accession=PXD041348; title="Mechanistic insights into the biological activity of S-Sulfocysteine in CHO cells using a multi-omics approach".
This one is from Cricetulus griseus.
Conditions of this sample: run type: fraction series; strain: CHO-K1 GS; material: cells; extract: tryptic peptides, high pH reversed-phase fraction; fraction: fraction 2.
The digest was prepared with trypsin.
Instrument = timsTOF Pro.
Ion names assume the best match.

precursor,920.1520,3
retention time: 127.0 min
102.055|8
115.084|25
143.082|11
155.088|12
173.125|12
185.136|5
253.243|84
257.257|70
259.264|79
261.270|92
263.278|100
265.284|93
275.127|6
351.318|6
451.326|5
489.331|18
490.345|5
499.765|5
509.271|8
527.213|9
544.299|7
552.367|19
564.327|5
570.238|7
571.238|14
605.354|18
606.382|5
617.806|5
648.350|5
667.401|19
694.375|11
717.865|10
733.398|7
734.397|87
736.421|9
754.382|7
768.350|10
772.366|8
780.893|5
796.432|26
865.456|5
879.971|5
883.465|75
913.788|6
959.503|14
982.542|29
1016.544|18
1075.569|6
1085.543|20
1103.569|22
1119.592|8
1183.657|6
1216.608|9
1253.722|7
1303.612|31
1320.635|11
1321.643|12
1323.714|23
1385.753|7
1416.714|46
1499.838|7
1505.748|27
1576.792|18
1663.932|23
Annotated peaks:
b4	734.397
y5	883.465
b11-H2O	1416.714
b10-H2O	1303.612
y6	982.542
b12	1505.748
y4	796.432
b8	1103.569
b8-H2O	1085.543
y3	667.401
y2	552.367
b7	1016.544
b3	605.354
b13	1576.792
b6	959.503
b10	1321.643
b9-H2O	1216.608
E immonium	102.055
a8	1075.569
y5-H2O	865.456
y1	451.326
Top candidate: [+304.2071]-TAQEPQGSMSIAASLVSEDTK[+304.2071] (confident, 99%)
Modifications: a TMTpro tag on the N-terminus and a TMTpro tag on K21; Chemical formula: C104[13C]14H198N26[15N]4O42S; Calculated mass: 2757.4352 Da; Mass error: -0.4 ppm; Backbone bonds with an ion: 14 of 20; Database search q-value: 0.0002; Neutral mass: 2757.434 Da; Residues whose order the peaks leave open: T1-Q3, P5-Q6, M9-S10, I11-A12, S14-L15